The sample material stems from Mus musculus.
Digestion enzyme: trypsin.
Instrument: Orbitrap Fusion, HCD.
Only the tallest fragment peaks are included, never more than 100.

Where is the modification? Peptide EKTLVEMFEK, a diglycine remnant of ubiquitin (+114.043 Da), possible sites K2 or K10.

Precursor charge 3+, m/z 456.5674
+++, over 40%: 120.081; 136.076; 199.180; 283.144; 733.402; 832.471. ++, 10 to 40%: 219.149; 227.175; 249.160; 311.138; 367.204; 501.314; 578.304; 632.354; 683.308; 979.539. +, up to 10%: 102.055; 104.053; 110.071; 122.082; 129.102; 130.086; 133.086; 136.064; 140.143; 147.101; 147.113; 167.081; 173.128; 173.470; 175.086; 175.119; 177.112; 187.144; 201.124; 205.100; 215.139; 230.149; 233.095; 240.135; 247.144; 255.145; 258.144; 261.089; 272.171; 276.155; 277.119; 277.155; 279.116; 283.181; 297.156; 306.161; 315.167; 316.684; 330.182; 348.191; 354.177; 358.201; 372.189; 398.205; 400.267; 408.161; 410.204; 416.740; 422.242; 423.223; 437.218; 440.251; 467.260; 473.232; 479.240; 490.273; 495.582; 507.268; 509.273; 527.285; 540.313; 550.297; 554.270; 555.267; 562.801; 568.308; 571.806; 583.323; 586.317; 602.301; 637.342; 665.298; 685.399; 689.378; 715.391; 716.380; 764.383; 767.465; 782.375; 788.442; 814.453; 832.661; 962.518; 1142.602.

The modification is on K2: EK[GG]TLVEMFEK. The observation of y1 at 147.113, y3 at 423.223 and y5 at 683.308 is consistent with K2 and inconsistent with K10.

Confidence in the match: 0.99
Assigned peaks: a1 = 102.055 | imm M = 104.053 | imm F = 120.081 | y1-H2O = 129.102 | y1-NH3 = 130.086 | y1 = 147.113 | y2-H2O = 258.144 | y2 = 276.155 | b2-H2O = 354.177 | b2 = 372.189 | y3 = 423.223 | b3 = 473.232 | y4 = 554.270 | b4-H2O = 568.308 | b4 = 586.317 | b9-H2O 2+ = 602.301 | y5-H2O = 665.298 | y5 = 683.308 | b5 = 685.399 | y6 = 782.375
Probable second peptide in the scan: IIYFVTMTKPR, 3+, precursor 456.93. Ions: y1 = 175.119 | b2 = 227.175 | y2 = 272.171 | y3 = 400.267 | y4 = 501.314 | y5 = 632.354 | y6 = 733.402 | y7 = 832.471 | y8 = 979.539 | y9 = 1142.602